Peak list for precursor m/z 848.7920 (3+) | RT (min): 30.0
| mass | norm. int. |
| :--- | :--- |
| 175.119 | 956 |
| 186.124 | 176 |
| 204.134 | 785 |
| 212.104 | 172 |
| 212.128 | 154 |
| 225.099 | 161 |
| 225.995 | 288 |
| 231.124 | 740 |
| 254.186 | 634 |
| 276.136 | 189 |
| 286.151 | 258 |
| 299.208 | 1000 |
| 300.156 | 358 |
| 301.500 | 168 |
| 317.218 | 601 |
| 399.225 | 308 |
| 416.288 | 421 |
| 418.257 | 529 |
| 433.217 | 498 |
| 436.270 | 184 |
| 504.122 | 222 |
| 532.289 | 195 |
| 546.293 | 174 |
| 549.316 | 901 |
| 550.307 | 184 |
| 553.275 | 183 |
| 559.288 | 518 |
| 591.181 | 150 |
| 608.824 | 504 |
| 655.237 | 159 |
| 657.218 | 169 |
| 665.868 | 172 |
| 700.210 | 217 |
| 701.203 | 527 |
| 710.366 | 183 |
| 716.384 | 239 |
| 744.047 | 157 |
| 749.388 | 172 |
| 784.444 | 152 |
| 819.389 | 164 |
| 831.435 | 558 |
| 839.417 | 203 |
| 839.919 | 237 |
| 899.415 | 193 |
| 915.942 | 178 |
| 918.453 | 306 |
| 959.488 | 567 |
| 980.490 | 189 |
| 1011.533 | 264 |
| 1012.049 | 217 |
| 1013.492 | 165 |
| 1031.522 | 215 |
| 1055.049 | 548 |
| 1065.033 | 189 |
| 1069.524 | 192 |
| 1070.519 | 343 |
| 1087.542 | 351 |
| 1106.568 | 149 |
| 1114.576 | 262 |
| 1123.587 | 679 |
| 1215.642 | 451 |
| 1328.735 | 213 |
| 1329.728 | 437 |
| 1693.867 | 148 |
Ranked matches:
1) LK[Carbamidomethyl]HSGASLHEVIKQGQENDVIGK 50%
2) [Carbamidomethyl]-LKHSGASLHEVIKQGQENDVIGK 15%
3) something else 35%
These differ only in where the modification sits.
Neutral mass: 2543.354 Da
What each peak is for the leading candidate: 186.124 = y2-H2O, 204.134 = y2, 225.099 = internal HS, 299.208 = b2, 317.218 = y3, 416.288 = y4, 418.257 = b3-H2O, 436.270 = b3, 559.288 = b10++, 608.824 = b11++, 749.388 = y21+++, 784.444 = b14-H2O++, 959.488 = y9, 1011.533 = y19++, 1055.049 = y20++, 1065.033 = b19++, 1069.524 = y10-H2O, 1070.519 = y10-NH3, 1087.542 = y10, 1114.576 = b20++, 1123.587 = y21++, 1215.642 = y11, 1328.735 = y12, 1329.728 = b12, 1693.867 = y15

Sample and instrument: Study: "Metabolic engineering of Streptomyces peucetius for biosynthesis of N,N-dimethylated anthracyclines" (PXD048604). Material from Streptomyces peucetius subsp. caesius was analysed. The sample was digested using trypsin. Mass spectrometer Q Exactive HF, fragmentation HCD.